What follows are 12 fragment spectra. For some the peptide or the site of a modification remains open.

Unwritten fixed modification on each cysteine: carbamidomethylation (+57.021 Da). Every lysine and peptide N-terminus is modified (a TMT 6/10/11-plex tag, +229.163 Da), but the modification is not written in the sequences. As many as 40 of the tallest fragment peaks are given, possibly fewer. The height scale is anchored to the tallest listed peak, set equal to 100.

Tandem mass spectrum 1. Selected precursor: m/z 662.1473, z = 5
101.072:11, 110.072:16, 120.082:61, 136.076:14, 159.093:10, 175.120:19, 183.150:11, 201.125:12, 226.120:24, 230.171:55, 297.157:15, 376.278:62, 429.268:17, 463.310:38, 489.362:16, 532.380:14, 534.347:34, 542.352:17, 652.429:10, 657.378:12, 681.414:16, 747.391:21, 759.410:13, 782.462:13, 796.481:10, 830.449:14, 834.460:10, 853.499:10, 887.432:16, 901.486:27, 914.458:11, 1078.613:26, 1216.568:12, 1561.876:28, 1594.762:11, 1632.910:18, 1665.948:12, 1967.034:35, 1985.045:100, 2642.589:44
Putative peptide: QAIDDDSNQTGQMVAALAGLPQATFASK
Assignment confidence: 0.90
Interpreted peaks: 101.072: immonium Q, 120.082: immonium F, 230.171: whole tag, 297.157: int(PQA), 376.278: y(1), 429.268: b(2), 463.310: y(2), 534.347: y(3), 542.352: b(3), 657.378: b(4), 681.414: y(4), 782.462: y(5), 853.499: y(6), 887.432: b(6), 1078.613: y(8), 1216.568: b(9)

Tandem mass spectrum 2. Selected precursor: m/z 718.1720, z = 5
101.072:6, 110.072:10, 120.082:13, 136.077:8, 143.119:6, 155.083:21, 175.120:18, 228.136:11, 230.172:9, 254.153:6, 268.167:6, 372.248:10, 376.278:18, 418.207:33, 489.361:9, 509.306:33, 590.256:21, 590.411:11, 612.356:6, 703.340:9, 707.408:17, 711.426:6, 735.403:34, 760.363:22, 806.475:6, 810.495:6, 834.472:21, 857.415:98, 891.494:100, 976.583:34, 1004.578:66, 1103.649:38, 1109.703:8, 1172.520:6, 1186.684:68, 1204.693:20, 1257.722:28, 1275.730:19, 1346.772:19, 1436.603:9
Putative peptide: AAHPEVGIVTAAIDETLNEHGYIVPGLGDAGDR
Assignment confidence: 0.99
Interpreted peaks: 110.072: immonium H, 136.077: immonium Y, 155.083: int(PG), 175.120: y(1), 228.136: int(LN), 230.172: whole tag, 254.153: int(VPG), 268.167: int(PGL), 372.248: b(2), 418.207: y(4), 509.306: b(3), 590.256: y(6), 703.340: y(7), 707.408: a(5), 735.403: b(5), 760.363: y(8), 806.475: a(6), 834.472: b(6), 857.415: y(9), 891.494: b(7), 976.583: a(8), 1004.578: b(8), 1103.649: b(9), 1186.684: b(10)-H2O, 1204.693: b(10), 1257.722: b(11)-H2O, 1275.730: b(11), 1346.772: b(12)

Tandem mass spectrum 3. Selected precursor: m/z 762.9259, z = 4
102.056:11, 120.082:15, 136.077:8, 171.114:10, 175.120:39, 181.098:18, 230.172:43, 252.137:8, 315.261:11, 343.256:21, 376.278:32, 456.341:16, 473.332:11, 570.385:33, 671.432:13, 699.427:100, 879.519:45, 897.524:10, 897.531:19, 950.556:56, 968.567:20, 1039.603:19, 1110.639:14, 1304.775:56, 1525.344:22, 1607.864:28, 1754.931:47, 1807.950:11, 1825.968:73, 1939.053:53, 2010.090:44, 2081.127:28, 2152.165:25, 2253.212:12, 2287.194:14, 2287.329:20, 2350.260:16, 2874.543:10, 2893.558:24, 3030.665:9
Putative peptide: IINEPTAAALAFGMDKNEKGDR
Assignment confidence: 0.99
Interpreted peaks: 102.056: immonium E, 120.082: immonium F, 175.120: y(1), 230.172: whole tag, 315.261: a(1), 343.256: b(1), 456.341: b(2), 570.385: b(3), 671.432: a(4), 699.427: b(4), 879.519: b(6)-H2O, 897.524: b(6), 950.556: b(7)-H2O, 968.567: b(7), 1039.603: b(8), 1110.639: b(9), 1304.775: y(7), 1607.864: y(10), 1754.931: y(11), 1807.950: y(12)-H2O, 1825.968: y(12), 1939.053: y(13), 2010.090: y(14), 2081.127: y(15), 2152.165: y(16), 2253.212: y(17), 2350.260: y(18)

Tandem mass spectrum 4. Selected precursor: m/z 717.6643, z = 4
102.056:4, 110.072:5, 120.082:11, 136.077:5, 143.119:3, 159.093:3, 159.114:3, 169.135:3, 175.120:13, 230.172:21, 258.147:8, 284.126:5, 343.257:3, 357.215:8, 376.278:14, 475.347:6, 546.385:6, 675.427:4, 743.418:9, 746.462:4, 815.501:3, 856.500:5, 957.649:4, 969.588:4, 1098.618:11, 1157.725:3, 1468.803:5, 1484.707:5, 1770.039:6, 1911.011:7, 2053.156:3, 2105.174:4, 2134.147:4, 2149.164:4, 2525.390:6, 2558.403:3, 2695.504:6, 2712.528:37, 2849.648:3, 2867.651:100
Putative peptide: IGATSRPADIQELEAEIAQLKR
Assignment confidence: 0.90
Interpreted peaks: 102.056: immonium E, 175.120: y(1), 230.172: whole tag, 343.257: b(1), 815.501: b(6), 957.649: y(6), 1098.618: b(9), 1157.725: y(8), 1468.803: b(12), 1770.039: y(13), 1911.011: b(16), 2053.156: y(16), 2525.390: y(21), 2867.651: precursor

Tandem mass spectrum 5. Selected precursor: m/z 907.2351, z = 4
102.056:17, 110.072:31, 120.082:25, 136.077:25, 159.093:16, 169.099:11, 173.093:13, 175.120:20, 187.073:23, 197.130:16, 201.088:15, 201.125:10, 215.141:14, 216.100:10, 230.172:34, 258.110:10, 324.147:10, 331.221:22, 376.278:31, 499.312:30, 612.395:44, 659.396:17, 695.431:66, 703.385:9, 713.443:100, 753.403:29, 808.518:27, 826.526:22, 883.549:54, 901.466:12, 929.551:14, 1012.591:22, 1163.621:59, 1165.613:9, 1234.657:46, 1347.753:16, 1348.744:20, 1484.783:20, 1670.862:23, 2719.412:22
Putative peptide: TPALTLGEAEANTSLASVWHLAPVVDNLHVDR
Assignment confidence: 0.90
Interpreted peaks: 102.056: immonium E, 110.072: immonium H, 159.093: immonium W, 169.099: int(PA), 173.093: int(EA-CO), 175.120: y(1), 187.073: int(GE), 197.130: int(PV), 201.088: int(EA), 201.125: int(SL), 215.141: int(LT), 216.100: int(NT), 230.172: whole tag, 258.110: int(GEA), 324.147: int(WH), 331.221: b(1), 499.312: b(3), 612.395: b(4), 695.431: b(5)-H2O, 713.443: b(5), 753.403: y(6), 808.518: b(6)-H2O, 826.526: b(6), 883.549: b(7), 1012.591: b(8), 1163.621: y(10), 1234.657: y(11), 1347.753: y(12)

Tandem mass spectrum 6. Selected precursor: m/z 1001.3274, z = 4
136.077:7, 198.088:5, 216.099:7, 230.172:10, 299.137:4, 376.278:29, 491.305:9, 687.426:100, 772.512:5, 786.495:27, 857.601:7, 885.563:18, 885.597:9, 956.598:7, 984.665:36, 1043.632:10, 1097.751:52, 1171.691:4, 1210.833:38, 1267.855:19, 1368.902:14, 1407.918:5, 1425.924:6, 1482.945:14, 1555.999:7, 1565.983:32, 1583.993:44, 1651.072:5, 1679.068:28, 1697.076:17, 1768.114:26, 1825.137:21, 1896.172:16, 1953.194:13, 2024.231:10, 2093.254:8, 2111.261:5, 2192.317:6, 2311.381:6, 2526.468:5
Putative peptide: KANIVIIGTGGTIAGAGASVTNTAAYQSAVVPVDK
Assignment confidence: 0.99
Interpreted peaks: 136.077: immonium Y, 198.088: int(TN-H2O), 216.099: int(TN), 230.172: whole tag, 376.278: y(1), 491.305: y(2), 687.426: y(4), 772.512: b(3), 786.495: y(5), 857.601: a(4), 885.563: y(6), 885.597: b(4), 956.598: y(7), 984.665: b(5), 1043.632: y(8), 1097.751: b(6), 1171.691: y(9), 1210.833: b(7), 1267.855: b(8), 1368.902: b(9), 1407.918: b(10)-H2O, 1425.924: b(10), 1482.945: b(11), 1555.999: a(12), 1565.983: b(12)-H2O, 1583.993: b(12), 1679.068: b(13)-H2O, 1697.076: b(13), 1768.114: b(14), 1825.137: b(15), 1896.172: b(16), 1953.194: b(17), 2024.231: b(18), 2093.254: b(19)-H2O, 2111.261: b(19), 2192.317: b(20)-H2O, 2311.381: b(21), 2526.468: b(23)

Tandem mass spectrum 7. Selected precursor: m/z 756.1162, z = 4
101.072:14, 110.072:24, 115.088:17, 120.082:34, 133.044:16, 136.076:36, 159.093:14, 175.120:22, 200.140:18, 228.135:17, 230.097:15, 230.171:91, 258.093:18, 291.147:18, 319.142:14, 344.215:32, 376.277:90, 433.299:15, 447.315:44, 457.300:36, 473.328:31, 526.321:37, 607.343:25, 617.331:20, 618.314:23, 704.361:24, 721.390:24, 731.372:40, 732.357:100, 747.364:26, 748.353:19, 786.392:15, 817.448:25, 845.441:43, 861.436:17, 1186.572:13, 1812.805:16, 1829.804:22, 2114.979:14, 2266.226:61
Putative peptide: NMITGAAQM(+15.99)DGAILVCSAADGPMPQTR
Assignment confidence: 0.50
Interpreted peaks: 101.072: immonium Q, 133.044: immonium C(cam), 175.120: y(1), 230.171: whole tag, 344.215: b(1), 786.392: y(7), 817.448: b(6)

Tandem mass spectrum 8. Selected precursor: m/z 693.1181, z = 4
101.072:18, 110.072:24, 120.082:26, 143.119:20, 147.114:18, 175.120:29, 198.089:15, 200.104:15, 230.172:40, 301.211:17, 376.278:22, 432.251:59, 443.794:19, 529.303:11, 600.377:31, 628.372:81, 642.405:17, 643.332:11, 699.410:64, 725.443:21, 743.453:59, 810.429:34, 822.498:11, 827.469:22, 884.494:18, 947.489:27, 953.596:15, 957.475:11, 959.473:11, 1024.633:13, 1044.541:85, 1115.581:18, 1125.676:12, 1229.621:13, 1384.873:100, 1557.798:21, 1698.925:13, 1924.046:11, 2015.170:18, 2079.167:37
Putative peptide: AMPVAQGGTAVGTGLNAPHGFAAAFAR
Assignment confidence: 0.99
Interpreted peaks: 101.072: immonium Q, 110.072: immonium H, 120.082: immonium F, 175.120: y(1), 200.104: int(AQ), 230.172: whole tag, 301.211: b(1), 432.251: b(2), 529.303: b(3), 600.377: a(4), 628.372: b(4), 699.410: b(5), 810.429: y(8), 827.469: b(6), 884.494: b(7), 947.489: y(9), 1044.541: y(10), 1115.581: y(11), 1229.621: y(12), 1557.798: y(16)

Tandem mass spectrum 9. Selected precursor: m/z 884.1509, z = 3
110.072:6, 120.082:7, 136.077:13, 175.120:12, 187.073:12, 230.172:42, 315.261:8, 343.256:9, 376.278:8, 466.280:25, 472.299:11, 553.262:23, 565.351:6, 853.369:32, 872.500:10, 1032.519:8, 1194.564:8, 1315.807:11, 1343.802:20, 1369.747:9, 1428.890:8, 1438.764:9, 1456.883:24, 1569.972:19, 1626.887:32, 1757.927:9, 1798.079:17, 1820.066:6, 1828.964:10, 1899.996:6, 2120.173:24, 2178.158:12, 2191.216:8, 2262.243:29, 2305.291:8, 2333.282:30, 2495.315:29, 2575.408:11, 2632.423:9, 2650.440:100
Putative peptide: TTPSIIAYM(+15.99)EDGEILVGAPAK
Assignment confidence: 0.60
Lower-ranked matches: IERLAESM(+15.99)FELTEAREIVLR (0.15)
More than one sequence is compatible with the scan.
Interpreted peaks, taking the likeliest candidate: 136.077: immonium Y, 230.172: whole tag, 376.278: y(1), 2650.440: precursor

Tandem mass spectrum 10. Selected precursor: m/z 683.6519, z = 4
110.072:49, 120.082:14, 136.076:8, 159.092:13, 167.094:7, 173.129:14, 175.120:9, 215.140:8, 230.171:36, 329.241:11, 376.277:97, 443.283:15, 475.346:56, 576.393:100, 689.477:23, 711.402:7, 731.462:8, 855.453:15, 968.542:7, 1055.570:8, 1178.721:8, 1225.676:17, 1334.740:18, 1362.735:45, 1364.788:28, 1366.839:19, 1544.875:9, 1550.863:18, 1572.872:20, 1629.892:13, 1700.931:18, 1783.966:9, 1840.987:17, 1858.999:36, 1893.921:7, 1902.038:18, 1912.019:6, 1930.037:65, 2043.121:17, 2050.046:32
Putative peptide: VNPNGSGISLGHPIGATGALITVK
Assignment confidence: 0.99
Interpreted peaks: 110.072: immonium H, 215.140: int(IT), 230.171: whole tag, 329.241: b(1), 376.277: y(1), 443.283: b(2), 475.346: y(2), 576.393: y(3), 689.477: y(4), 711.402: b(5), 855.453: b(7), 968.542: b(8), 1055.570: b(9), 1225.676: b(11), 1334.740: a(12), 1362.735: b(12), 1544.875: a(14), 1572.872: b(14), 1629.892: b(15), 1700.931: b(16), 1783.966: b(17)-H2O, 1840.987: b(18)-H2O, 1858.999: b(18), 1902.038: a(19), 1912.019: b(19)-H2O, 1930.037: b(19), 2043.121: b(20)

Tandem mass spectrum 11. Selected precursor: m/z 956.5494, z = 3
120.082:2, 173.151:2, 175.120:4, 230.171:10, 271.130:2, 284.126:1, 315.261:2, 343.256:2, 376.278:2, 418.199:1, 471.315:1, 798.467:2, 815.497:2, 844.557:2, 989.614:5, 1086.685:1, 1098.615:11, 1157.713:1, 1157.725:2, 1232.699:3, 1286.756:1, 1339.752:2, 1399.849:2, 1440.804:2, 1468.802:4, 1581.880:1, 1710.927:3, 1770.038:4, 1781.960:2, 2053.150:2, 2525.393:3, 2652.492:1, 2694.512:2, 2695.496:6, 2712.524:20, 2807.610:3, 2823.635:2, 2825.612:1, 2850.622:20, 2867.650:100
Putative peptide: IGATSRPADIQELEAEIAQLKR
Assignment confidence: 0.99
Interpreted peaks: 175.120: y(1), 230.171: whole tag, 284.126: int(PAD), 315.261: a(1), 343.256: b(1), 471.315: b(3), 798.467: b(6)-NH3, 815.497: b(6), 844.557: y(5), 1086.685: y(7), 1098.615: b(9), 1157.725: y(8), 1286.756: y(9), 1339.752: b(11), 1399.849: y(10), 1440.804: a(12), 1468.802: b(12), 1581.880: b(13), 1710.927: b(14), 1770.038: y(13), 1781.960: b(15), 2053.150: y(16), 2525.393: y(21), 2867.650: precursor

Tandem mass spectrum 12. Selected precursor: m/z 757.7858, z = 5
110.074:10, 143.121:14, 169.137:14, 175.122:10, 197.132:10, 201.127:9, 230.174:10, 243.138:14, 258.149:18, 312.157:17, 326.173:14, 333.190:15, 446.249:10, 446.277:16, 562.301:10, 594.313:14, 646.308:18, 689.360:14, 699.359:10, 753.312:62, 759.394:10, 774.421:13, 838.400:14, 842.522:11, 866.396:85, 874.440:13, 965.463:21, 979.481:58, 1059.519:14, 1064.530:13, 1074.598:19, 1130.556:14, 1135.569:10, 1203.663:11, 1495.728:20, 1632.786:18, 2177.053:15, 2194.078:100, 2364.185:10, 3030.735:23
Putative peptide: SEM(+15.99)CLILESLGIPVEVHHHEVAGQGQNEIGTR
Assignment confidence: 0.90
Interpreted peaks: 110.074: immonium H, 326.173: int(PVE), 333.190: y(3), 446.249: b(2), 446.277: y(4), 562.301: int(PVEVH), 689.360: y(6), 699.359: int(PVEVHH), 753.312: b(4), 838.400: a(5), 866.396: b(5), 874.440: y(8), 979.481: b(6), 1059.519: y(10), 1130.556: y(11), 1495.728: y(14), 1632.786: y(15), 2177.053: y(20)-NH3, 2194.078: y(20), 2364.185: y(22)

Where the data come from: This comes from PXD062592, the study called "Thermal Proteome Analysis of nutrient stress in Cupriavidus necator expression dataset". Organism(s): Cupriavidus necator H16. Peptides were produced with trypsin as the protease. Instrument of acquisition: Q Exactive. The software merged each recognised isotope cluster into one peak at charge 1.